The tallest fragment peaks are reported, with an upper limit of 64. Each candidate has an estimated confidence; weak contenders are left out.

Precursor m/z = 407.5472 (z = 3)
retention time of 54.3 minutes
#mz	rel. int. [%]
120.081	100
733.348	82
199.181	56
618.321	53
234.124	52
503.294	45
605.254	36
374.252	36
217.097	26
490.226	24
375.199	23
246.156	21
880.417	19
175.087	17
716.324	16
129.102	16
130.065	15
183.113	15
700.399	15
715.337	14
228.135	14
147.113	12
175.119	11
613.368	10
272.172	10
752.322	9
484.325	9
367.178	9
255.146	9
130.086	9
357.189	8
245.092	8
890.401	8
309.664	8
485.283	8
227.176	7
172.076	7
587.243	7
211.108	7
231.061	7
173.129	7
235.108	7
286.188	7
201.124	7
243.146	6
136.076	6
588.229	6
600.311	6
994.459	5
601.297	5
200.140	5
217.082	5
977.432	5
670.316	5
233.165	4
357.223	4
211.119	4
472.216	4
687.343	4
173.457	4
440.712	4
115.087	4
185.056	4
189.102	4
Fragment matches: 120.081 (immonium F), 129.102 (y1-H2O), 130.086 (y1-NH3), 147.113 (y1), 199.181 (a2), 200.140 (internal IN-CO), 227.176 (b2), 228.135 (internal IN), 231.061 (internal N[Deamidated]D), 243.146 (y4-H2O²⁺), 286.188 (y2-NH3), 309.664 (y5²⁺), 357.189 (internal EAR), 357.223 (y3-NH3), 367.178 (y6²⁺), 374.252 (y3), 440.712 (y7²⁺), 472.216 (internal DEAR), 485.283 (y4-H2O), 490.226 (internal INFN[Deamidated]), 503.294 (y4), 600.311 (y5-H2O), 601.297 (y5-NH3), 618.321 (y5), 715.337 (y6-H2O), 716.324 (y6-NH3), 733.348 (y6), 880.417 (y7), 977.432 (y8-NH3), 994.459 (y8)
Best match: IINFN[Deamidated]DEARK (confidence 99%)
Modified residues: deamidation on N5; Calculated monoisotopic mass: 1219.6197 Da; Mass error: +0.1 ppm; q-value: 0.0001; Protein match: Chaperonin GroEL (groEL, Q8R5X7); Taxon: Fusobacterium nucleatum; Neutral mass: 1219.620 Da

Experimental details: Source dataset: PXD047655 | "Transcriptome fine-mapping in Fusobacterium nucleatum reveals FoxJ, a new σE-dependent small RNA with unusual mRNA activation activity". The sample derives from Fusobacterium nucleatum subsp. nucleatum ATCC 23726. Sample details: strain: ATCC 23726; material: cells; genome: NZ_CP028109.1. Cleavage enzyme: trypsin. MS instrument: Orbitrap Fusion | fragmentation: HCD.